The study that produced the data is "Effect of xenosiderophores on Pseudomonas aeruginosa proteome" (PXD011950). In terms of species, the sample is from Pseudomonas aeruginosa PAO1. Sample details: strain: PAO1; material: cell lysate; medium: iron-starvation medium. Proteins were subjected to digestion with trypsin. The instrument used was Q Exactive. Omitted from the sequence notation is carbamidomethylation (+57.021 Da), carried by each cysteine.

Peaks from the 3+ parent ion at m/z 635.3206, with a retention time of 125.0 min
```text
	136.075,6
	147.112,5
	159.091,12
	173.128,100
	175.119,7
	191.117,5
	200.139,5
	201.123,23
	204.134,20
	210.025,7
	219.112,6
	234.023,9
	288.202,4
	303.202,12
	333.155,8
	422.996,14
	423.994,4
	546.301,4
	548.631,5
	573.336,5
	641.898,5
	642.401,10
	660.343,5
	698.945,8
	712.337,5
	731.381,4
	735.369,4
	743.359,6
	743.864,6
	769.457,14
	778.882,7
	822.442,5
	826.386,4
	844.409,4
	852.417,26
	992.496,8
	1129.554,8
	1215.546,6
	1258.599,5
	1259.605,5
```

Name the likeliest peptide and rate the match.
TVFANLEHNFANGWVGK, probability 99%

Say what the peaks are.
y1	147.112
y2	204.134
y3	303.202
y5	546.301
y6	660.343
y7	731.381
y9	992.496
y10	1129.554
y11	1258.599
y13^2+	743.359
y14^2+	778.882
y15^2+	852.417
b2	201.123
a2	173.128
internal FA-28	191.117
internal FA	219.112
internal FAN	333.155
imm. W	159.091
y13^2+ isotope	743.864
y11 isotope	1259.605

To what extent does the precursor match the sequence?
We calculate m/z 635.3198, so the error is +1.2 ppm.